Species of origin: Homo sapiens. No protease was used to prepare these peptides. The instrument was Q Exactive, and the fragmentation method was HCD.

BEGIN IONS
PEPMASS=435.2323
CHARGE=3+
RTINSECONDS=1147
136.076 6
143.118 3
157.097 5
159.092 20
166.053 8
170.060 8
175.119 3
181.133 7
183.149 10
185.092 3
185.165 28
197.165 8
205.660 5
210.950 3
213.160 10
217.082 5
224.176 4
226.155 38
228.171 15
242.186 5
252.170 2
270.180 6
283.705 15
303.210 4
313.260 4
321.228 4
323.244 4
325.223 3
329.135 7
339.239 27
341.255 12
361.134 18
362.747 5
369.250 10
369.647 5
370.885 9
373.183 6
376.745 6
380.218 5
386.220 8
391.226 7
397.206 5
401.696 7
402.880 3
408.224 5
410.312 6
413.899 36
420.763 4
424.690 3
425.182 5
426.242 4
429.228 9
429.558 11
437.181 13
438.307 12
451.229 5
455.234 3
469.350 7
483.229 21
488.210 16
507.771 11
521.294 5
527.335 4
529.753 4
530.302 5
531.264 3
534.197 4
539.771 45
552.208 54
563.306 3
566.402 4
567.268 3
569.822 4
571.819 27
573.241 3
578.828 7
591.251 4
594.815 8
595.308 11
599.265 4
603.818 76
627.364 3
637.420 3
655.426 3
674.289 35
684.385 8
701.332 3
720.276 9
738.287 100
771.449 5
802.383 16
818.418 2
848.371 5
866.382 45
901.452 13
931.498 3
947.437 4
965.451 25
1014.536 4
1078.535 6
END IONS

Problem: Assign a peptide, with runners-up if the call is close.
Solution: PKIVKWDRDM[+15.9949] [0.99]

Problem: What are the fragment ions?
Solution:
  159.092 imm. W
  166.053 y1
  185.165 internal IV-28
  213.160 internal IV
  217.082 y2-64
  226.155 b2
  228.171 internal VK
  242.186 internal KI
  283.705 b5(2+)
  321.228 b3-18
  339.239 b3
  341.255 internal KIV
  361.134 y5-17(2+)
  369.647 y5(2+)
  373.183 y3-64
  376.745 b6(2+)
  402.880 y9(3+)
  410.312 a4
  413.899 precursor-64(3+)
  424.690 y6-18(2+)
  425.182 y6-17(2+)
  429.228 precursor-18(3+)
  429.558 precursor-17(3+)
  437.181 y3
  438.307 b4
  451.229 y7-64(2+)
  469.350 internal KIVK
  483.229 y7(2+)
  488.210 y4-64
  507.771 y8-64(2+)
  527.335 internal IVKW
  534.197 y4-18
  539.771 y8(2+)
  552.208 y4
  566.402 b5
  569.822 b9(2+)
  571.819 y9-64(2+)
  573.241 internal WDRD
  594.815 y9-18(2+)
  595.308 y9-17(2+)
  603.818 y9(2+)
  674.289 y5-64
  720.276 y5-18
  738.287 y5
  802.383 y6-64
  848.371 y6-18
  866.382 y6
  901.452 y7-64
  947.437 y7-18
  965.451 y7
  1014.536 y8-64
  1078.535 y8